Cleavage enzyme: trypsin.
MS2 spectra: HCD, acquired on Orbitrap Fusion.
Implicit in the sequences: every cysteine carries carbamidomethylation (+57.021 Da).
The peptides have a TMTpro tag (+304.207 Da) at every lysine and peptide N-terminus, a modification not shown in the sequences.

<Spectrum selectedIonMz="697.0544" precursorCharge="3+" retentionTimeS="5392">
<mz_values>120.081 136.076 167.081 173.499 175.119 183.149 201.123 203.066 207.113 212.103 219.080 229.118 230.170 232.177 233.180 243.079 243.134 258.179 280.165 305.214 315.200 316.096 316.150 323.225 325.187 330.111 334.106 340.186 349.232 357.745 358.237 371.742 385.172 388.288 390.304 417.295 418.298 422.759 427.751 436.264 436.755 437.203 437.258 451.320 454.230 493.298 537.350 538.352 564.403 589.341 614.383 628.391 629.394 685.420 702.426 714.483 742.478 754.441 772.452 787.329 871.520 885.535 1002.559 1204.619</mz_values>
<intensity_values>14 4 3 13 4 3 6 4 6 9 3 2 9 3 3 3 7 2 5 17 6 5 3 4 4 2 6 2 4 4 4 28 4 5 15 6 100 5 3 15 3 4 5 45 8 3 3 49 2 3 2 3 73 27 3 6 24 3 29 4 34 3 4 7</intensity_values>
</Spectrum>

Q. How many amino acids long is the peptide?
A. 13 residues.

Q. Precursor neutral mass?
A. Neutral mass: 2088.141 Da; formula: (m/z − 1.00728) × 3.

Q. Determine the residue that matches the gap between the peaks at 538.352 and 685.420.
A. The difference is 147.068, which corresponds to phenylalanine (F), residue mass 147.068.

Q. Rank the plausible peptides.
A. IPNIEMSDLSFSK
How sure: 0.99

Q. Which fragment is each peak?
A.
immonium F 120.08
internal-LS 201.12
internal-SD 203.07
internal-PN 212.10
internal-MS 219.08
internal-DL 229.12
internal-IE 243.13
intact tag 305.21
internal-MSD-H2O 316.10
internal-SDL 316.15
internal-PNI 325.19
internal-MSD 334.11
a1 390.30
b1 418.30
y1 451.32
internal-PNIE 454.23
y2 538.35
b3 629.39
y3 685.42
a4 714.48
b4 742.48
y4-H2O 754.44
y4 772.45
b5 871.52
y5 885.54
b6 1002.56
b8 1204.62

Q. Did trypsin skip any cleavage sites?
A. No missed sites.

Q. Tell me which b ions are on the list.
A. b1, b3, b4, b5, b6 and b8.